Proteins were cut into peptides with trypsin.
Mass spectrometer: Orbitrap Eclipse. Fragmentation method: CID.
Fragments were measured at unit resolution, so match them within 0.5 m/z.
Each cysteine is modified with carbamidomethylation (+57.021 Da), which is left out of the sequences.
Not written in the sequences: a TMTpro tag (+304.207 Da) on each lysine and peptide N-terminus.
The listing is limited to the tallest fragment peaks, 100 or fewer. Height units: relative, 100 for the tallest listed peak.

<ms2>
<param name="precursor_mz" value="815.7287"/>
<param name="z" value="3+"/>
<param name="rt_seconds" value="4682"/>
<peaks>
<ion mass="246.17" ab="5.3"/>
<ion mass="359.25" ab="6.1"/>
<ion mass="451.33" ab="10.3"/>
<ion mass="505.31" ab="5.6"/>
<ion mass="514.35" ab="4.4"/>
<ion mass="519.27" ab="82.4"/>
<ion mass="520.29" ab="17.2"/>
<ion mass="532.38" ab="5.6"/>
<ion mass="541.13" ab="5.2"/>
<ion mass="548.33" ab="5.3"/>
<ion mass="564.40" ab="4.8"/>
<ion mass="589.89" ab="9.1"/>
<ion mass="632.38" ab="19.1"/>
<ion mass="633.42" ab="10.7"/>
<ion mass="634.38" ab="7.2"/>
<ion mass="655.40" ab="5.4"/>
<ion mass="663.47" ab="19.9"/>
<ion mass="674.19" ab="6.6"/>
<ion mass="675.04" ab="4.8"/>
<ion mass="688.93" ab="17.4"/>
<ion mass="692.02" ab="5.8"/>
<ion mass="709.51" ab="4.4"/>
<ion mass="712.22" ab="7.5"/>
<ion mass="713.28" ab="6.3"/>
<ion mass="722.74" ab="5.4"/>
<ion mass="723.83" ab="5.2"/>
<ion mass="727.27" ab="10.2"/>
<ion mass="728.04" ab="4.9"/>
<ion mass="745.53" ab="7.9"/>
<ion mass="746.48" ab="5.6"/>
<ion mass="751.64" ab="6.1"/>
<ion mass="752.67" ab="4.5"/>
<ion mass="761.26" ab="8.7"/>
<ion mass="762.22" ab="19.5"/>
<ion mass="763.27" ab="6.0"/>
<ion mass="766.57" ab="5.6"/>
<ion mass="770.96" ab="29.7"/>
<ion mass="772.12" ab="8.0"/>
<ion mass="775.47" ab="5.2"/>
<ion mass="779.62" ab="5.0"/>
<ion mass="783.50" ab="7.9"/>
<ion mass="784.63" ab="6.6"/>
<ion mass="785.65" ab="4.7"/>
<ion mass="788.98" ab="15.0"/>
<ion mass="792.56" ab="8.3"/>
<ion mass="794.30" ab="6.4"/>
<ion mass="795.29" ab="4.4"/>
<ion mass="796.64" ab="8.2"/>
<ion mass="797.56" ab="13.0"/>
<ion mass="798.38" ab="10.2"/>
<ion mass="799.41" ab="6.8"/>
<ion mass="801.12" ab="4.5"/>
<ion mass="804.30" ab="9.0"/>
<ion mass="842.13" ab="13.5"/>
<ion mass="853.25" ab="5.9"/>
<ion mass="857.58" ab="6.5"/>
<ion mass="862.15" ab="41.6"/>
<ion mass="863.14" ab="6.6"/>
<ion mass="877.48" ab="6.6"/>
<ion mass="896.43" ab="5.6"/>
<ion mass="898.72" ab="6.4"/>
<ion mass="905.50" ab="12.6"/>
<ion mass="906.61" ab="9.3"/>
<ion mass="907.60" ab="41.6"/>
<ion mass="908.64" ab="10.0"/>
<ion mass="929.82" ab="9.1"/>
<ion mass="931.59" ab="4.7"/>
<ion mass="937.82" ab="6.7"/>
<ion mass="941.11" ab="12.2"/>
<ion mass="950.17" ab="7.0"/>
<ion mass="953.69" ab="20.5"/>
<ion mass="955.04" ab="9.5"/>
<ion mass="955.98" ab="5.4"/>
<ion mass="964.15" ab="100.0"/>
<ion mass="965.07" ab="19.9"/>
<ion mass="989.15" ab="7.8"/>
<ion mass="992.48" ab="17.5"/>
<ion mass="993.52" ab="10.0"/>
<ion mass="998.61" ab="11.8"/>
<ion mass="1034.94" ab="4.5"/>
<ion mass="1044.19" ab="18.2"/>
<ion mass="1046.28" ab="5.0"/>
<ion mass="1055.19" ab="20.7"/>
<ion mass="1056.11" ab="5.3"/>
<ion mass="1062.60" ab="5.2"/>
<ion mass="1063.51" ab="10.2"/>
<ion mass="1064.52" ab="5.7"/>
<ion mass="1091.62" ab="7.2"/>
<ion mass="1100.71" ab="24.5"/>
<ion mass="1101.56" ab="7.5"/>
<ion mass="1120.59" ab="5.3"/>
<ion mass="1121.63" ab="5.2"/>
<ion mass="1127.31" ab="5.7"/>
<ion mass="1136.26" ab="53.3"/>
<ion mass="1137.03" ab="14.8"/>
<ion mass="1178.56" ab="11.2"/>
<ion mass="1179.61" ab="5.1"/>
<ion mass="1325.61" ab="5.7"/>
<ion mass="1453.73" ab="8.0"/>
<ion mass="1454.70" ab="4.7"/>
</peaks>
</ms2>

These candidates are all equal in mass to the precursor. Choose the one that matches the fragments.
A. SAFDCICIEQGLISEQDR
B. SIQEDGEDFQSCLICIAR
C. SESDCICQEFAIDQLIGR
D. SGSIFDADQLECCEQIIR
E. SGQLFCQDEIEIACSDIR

Choice B (SIQEDGEDFQSCLICIAR).

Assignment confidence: 99%
Explained peaks: 246.17 y2, 359.25 y3, 505.31 b2, 519.27 y4, 520.29 y4 M+1, 589.89 b8++, 632.38 y5, 663.47 b9++, 692.02 y11++, 727.27 b10++, 745.53 y6, 770.96 b11++, 842.13 b12-H2O++ or y14++, 877.48 b5, 905.50 y7, 906.61 y7 M+1, 907.60 b13++, 955.04 b14-H2O++, 964.15 b14++, 992.48 y8, 993.52 y8 M+1, 1044.19 b15++, 1063.51 b7, 1064.52 b7 M+1, 1100.71 b16++, 1120.59 y9, 1136.26 b17++, 1178.56 b8, 1179.61 b8 M+1, 1325.61 b9, 1453.73 b10, 1454.70 b10 M+1